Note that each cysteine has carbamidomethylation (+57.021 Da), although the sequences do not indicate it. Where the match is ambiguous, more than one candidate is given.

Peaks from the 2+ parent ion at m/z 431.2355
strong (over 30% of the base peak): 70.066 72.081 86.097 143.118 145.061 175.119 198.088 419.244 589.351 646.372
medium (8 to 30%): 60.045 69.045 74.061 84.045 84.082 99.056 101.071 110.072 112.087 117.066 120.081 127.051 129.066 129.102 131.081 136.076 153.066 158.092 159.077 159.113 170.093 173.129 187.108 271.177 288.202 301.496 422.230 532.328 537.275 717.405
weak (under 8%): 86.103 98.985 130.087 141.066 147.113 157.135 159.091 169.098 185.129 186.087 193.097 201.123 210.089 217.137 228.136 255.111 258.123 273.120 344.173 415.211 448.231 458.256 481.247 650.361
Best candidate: GSAGGIMIR
Conf.: 0.99
Molecular formula: C35H64N12O11S
Calculated monoisotopic mass: 860.4538 Da
Backbone bonds with an ion: 7 of 8
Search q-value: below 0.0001
Protein match: Mannose-1-phosphate guanyltransferase (OGH68_05600, A0ABY6IHB4)
Residues whose order the peaks leave open: G1-S2
Interpreted peaks:
175.119 y1
288.202 y2
419.244 y3
532.328 y4
589.351 y5
646.372 y6
717.405 y7
145.061 b2
273.120 b4
158.092 y1-NH3
271.177 y2-NH3
127.051 b2-H2O
198.088 b3-H2O
255.111 b4-H2O
117.066 a2
422.230 p-H2O 2+
101.071 AG-CO internal
129.066 AG internal
131.081 SA-CO internal
141.066 SA-H2O internal
159.077 SA internal
186.087 AGG internal
228.136 GGI internal
60.045 imm(S)
86.097 imm(L/I)
112.087 imm(R-NH3)

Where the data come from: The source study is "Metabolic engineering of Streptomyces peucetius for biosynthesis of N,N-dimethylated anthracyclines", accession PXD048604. The sample was sourced from Streptomyces peucetius subsp. caesius. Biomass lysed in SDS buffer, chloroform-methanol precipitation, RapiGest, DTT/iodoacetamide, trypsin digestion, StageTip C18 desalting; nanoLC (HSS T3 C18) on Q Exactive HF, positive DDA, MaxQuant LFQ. Digestion: trypsin. The spectra come from Q Exactive HF, and fragmentation was by HCD.